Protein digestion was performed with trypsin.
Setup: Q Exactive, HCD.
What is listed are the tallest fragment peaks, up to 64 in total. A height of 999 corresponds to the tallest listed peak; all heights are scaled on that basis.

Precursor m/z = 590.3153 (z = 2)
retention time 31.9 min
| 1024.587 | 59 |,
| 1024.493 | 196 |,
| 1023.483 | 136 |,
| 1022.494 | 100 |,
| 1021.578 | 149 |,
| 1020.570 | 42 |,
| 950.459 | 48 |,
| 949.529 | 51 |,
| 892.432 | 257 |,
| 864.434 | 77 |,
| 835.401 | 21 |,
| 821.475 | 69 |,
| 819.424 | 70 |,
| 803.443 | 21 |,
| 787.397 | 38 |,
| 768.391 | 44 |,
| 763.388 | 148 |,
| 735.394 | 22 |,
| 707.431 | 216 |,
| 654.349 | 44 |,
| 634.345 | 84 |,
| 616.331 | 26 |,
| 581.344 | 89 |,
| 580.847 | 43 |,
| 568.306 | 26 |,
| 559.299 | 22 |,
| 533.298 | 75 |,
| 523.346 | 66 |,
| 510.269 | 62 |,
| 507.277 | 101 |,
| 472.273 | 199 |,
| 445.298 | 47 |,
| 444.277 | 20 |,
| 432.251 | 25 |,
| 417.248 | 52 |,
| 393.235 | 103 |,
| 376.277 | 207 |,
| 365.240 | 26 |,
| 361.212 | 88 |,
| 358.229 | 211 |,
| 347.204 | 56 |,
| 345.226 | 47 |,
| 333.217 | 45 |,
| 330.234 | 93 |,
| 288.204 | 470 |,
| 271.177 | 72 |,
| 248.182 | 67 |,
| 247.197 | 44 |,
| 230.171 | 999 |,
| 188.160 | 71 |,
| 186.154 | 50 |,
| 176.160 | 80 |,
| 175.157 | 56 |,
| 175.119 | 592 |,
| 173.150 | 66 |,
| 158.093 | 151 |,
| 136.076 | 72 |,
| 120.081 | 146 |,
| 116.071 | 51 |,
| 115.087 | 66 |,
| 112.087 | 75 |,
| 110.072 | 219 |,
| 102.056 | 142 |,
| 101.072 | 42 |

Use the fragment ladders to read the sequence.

At charge 2+, a precursor m/z of 590.3153 gives a neutral mass of 1178.616 Da.

y-ion ladder, read starting at the C-terminus, from H2O plus a proton (19.018):
y1 175.119: +156.101 = R
y2 288.204: +113.085 = L/I
y3 417.248: +129.044 = E
y 819.424: +402.176 = unidentified residues
Last y -> MH+ (whole peptide): 360.20 = M with the terminal +229.16

The b-ion series, read from the N-terminus, with a start of 1.007 (one proton):
b1 361.212: +360.205 = M with the terminal +229.16
b2 432.251: +71.039 = A
b3 533.298: +101.047 = T
b4 634.345: +101.047 = T
b5 763.388: +129.043 = E
b6 892.432: +129.044 = E
MH+ minus water minus the last b ion: 269.18 = a gap, perhaps L/I + R

The peptide assignment is (+229.16)-MATTEEIR, for which the calculated mass is 1178.617 Da. The ladders do not distinguish L from I.

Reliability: almost certain
Matched peaks: 230.171 intact tag, 175.119 y1+, 288.204 y2+, 892.432 b6+, 158.093 y1-NH3+, 763.388 b5+, 102.056 Imm-E, 361.212 b1+, 634.345 b4+, 864.434 a6+, 533.298 b3+, 112.087 Imm-R-NH3, 271.177 y2-NH3+, 819.424 y7+, 417.248 y3+, 333.217 a1+, 616.331 b4-H2O+, 432.251 b2+, 735.394 a5+
Likely interfering peptide: (+229.16)-YNFNQNNHYATR (3+, m/z 590.96): 347.204 y3+, 507.277 b2+, 510.269 y4+, 654.349 b3+, 768.391 b4+